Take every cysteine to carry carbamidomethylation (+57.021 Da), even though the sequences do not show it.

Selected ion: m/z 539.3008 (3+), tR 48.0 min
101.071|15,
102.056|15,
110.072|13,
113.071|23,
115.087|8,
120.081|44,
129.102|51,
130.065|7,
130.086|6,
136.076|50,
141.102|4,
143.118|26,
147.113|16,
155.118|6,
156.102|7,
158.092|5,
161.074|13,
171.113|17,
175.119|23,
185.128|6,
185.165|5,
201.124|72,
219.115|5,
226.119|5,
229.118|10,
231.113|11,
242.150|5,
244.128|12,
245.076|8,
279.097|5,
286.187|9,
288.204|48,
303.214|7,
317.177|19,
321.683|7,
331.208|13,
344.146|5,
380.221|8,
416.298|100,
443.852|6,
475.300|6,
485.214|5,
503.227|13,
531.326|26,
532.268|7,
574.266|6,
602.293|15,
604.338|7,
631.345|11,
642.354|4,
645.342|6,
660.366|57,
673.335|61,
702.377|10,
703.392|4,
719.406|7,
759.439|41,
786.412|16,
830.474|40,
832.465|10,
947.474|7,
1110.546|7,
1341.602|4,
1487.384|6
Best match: GMDKAVAIAVEDIRK
Reliability: 0.99
Other candidates: none
Mods: none
Molecular formula: C69H122N20O22S
Calculated mass: 1614.8763 Da
Error: +2.6 ppm
Matched intensity: 54%
Backbone bonds with an ion: 10 of 14
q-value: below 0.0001
Fragment matches:
101.071|15 n/a,
102.056|15 Imm-E,
110.072|13 n/a,
113.071|23 n/a,
115.087|8 n/a,
120.081|44 n/a,
129.102|51 y(1)-H2O,
130.065|7 n/a,
130.086|6 y(1)-NH3,
136.076|50 n/a,
141.102|4 n/a,
143.118|26 internal-AV-CO,
147.113|16 y(1),
155.118|6 n/a,
156.102|7 n/a,
158.092|5 n/a,
161.074|13 a(2),
171.113|17 internal-AV,
175.119|23 n/a,
185.128|6 internal-AI,
185.165|5 n/a,
201.124|72 n/a,
219.115|5 n/a,
226.119|5 n/a,
229.118|10 n/a,
231.113|11 n/a,
242.150|5 internal-AVA,
244.128|12 internal-DK,
245.076|8 internal-ED,
279.097|5 n/a,
286.187|9 y(2)-NH3,
288.204|48 n/a,
303.214|7 y(2),
317.177|19 n/a,
321.683|7 y(5)-H2O^2+,
331.208|13 n/a,
344.146|5 internal-VED,
380.221|8 y(6)^2+,
416.298|100 y(3),
443.852|6 n/a,
475.300|6 n/a,
485.214|5 b(5)-H2O,
503.227|13 b(5),
531.326|26 y(4),
532.268|7 n/a,
574.266|6 n/a,
602.293|15 b(6),
604.338|7 n/a,
631.345|11 n/a,
642.354|4 y(5)-H2O,
645.342|6 a(7),
660.366|57 y(5),
673.335|61 b(7),
702.377|10 n/a,
703.392|4 n/a,
719.406|7 n/a,
759.439|41 y(6),
786.412|16 b(8),
830.474|40 y(7),
832.465|10 n/a,
947.474|7 n/a,
1110.546|7 n/a,
1341.602|4 n/a,
1487.384|6 n/a
Probably mixed in: DIQFYDEVETARK (3+), giving 229.12 (b(2)) | 475.30 (y(4)) | 604.34 (y(5)) | 947.47 (y(8)) | 1110.55 (y(9))

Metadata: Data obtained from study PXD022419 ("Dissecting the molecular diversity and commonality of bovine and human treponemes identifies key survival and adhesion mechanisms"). Sample details: material: cell pellet. Digest: trypsin. Acquisition instrument: Q Exactive.